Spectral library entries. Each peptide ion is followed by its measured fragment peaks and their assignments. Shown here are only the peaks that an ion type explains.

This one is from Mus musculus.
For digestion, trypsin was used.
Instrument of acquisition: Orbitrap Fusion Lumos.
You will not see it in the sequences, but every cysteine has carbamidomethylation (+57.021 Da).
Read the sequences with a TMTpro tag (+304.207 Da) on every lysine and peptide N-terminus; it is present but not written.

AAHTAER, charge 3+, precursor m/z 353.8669
110.071	100	immonium H
112.087	9	immonium R-NH3
145.097	4	internal TA-CO
158.092	13	y1-NH3
173.092	5	internal TA
175.118	41	y1
209.103	7	internal AH
287.134	4	y2-NH3
304.161	4	y2
305.214	23	tag ion
348.256	11	a1
375.198	9	y3
376.251	42	b1
419.293	5	a2
447.288	25	b2
476.245	18	y4
595.293	4	y5-H2O
684.340	3	y6
Assignment confidence: near certain

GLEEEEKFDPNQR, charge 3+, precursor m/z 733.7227
120.080	5	immonium F
175.118	13	y1
212.102	4	internal PN
286.150	3	y2-NH3
305.214	18	tag ion
362.235	4	b1
475.320	4	b2
497.246	10	y4-NH3
514.272	100	y4
604.362	4	b3
843.446	4	b9²⁺
862.445	4	b5
Assignment confidence: near certain